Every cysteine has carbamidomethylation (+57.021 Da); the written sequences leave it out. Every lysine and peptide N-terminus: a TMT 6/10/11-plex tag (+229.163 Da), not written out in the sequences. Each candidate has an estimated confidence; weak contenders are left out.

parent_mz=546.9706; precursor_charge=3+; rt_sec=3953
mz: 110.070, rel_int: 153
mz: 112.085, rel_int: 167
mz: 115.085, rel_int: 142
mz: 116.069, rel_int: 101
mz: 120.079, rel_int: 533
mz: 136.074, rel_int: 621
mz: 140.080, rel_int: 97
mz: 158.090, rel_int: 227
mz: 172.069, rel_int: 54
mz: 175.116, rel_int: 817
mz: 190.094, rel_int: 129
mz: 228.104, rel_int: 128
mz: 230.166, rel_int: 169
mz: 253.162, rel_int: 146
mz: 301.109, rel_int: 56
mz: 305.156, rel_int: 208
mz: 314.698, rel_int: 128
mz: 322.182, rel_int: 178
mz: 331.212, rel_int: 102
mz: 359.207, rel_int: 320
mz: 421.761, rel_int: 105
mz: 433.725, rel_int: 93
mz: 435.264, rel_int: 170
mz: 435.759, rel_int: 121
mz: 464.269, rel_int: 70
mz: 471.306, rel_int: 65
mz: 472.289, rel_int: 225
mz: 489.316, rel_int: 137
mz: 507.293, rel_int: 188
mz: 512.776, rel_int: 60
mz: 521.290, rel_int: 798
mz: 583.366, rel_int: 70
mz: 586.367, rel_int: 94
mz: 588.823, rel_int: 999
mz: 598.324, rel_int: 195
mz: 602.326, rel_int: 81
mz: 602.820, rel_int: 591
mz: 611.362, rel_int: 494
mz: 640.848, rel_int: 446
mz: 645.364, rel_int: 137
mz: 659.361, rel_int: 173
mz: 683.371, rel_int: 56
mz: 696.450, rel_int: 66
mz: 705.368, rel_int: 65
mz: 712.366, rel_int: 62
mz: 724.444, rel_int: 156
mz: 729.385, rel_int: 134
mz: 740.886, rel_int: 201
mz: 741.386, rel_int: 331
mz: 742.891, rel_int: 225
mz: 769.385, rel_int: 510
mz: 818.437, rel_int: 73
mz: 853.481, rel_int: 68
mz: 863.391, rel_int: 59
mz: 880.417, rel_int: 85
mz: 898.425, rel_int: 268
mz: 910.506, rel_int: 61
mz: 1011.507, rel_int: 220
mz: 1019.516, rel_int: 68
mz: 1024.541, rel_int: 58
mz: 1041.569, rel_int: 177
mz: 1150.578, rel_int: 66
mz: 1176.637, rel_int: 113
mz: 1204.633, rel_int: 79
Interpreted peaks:
- 175.116: y1 +R
- 322.182: y2 +F
- 435.264: y3 +L
- 598.324: y4 +Y
- 712.366: y5 +N
- 769.385: y6 +G
- 898.425: y7 +E
- 1011.507: y8 +L
- 640.848: y10²⁺ +LR
- 359.207: b1 +E
- 472.289: b2 +L
- 314.698: b3²⁺ +R
- 435.759: b5²⁺ +LE
- 464.269: b6²⁺ +G
- 1041.569: b7 +N
- 521.290: b7²⁺
- 1204.633: b8 +Y
- 602.820: b8²⁺
- 659.361: b9²⁺ +L
- 158.090: y1-NH3
- 305.156: y2-NH3
- 880.417: y7-H2O
- 1150.578: y9-NH3
- 611.362: b3-NH3
- 724.444: b4-NH3
- 853.481: b5-NH3
- 910.506: b6-NH3
- 1024.541: b7-NH3
- 512.776: b7-NH3²⁺
- 331.212: a1
- 1176.637: a8
- 172.069: internal GN
- 301.109: internal EGN
- 112.085: imm. R-NH3
- 120.079: imm. F
- 136.074: imm. Y
- 230.166: whole tag
Shortlist:
#1 ELRLEGNYLFR | 0.99
PTMs: only the fixed ones
Molecular formula: C72[13C]4H120N19[15N]O20
Calculated mass: 1637.9092 Da
Error: -11.7 ppm
Share of listed intensity explained: 68%
Backbone bonds with an ion: 10 of 10
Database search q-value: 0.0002
Observed mass: 1637.890 Da
Order not fixed by the main ion series: none

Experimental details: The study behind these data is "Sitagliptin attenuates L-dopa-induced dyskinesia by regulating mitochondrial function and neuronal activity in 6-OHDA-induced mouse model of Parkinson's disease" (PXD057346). Taxonomy: Mus musculus. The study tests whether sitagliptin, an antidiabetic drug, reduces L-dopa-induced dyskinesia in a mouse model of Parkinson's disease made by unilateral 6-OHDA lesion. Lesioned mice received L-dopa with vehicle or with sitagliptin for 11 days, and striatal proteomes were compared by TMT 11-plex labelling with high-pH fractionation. Conditions of this sample: run type: fraction series; material: striatum; mixed conditions: vehicle + L-dopa and sitagliptin + L-dopa; fraction: fraction 09. The protease used was trypsin. Fragmentation by HCD; spectra measured on Orbitrap Exploris 240.